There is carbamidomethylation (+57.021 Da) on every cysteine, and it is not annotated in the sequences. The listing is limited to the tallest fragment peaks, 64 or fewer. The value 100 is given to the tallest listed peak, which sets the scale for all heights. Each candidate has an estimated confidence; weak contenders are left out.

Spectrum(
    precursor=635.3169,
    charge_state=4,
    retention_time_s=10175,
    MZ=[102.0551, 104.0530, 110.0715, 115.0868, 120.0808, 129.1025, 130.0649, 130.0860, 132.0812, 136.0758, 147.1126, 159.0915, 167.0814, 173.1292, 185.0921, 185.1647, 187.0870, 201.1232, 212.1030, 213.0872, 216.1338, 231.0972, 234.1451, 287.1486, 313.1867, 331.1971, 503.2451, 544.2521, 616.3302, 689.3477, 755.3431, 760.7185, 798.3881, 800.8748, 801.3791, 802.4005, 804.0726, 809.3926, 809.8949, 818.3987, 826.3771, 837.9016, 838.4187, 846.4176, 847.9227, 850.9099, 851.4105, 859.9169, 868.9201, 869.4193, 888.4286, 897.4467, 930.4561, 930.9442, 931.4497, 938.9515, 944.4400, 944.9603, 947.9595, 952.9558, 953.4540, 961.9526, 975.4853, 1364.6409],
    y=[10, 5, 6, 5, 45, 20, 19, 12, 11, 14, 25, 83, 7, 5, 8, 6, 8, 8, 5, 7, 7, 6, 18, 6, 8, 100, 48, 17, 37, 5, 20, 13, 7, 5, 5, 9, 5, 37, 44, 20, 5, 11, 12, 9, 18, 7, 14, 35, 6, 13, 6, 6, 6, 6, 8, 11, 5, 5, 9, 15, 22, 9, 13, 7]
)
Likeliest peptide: EEFRPNAPYRIFN[Deamidated]TWLGDPSK
Posterior probability: 90%
Next best: nothing close
Modified residues: deamidation on N13
Molecular formula: C117H168N30O34
Calculated mass: 2537.2339 Da
Precursor mass error: +1.8 ppm
Taxon: Homo sapiens
Observed mass: 2537.238 Da
Assignments: 331.1971 (y3), 159.0915 (W immonium), 503.2451 (y5), 120.0808 (F immonium), 809.8949 (b13-NH3++), 809.3926 (b13-H2O++), 616.3302 (y6), 859.9169 (b14-H2O++), 147.1126 (y1), 953.4540 (b15-NH3++), 755.3431 (b6-H2O), 129.1025 (y1-H2O), 818.3987 (b13++), 234.1451 (y2), 847.9227 (y14++), 544.2521 (b4-H2O), 952.9558 (b15-H2O++), 136.0758 (Y immonium), 760.7185 (y19+++), 130.0860 (y1-NH3), 102.0551 (a1), 961.9526 (b15++), 802.4005 (y7), 313.1867 (y3-H2O), 185.0921 (int(PS)), 216.1338 (y2-H2O), 213.0872 (int(DP)), 167.0814 (int(PS-H2O)), 868.9201 (b14++), 231.0972 (a2), 212.1030 (int(PN)), 826.3771 (b7-H2O)

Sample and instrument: Sample: Homo sapiens. Recorded for this sample: method: Q Exactive, LC-MS/MS. enzyme=trypsin. The peptide ions were fragmented by HCD.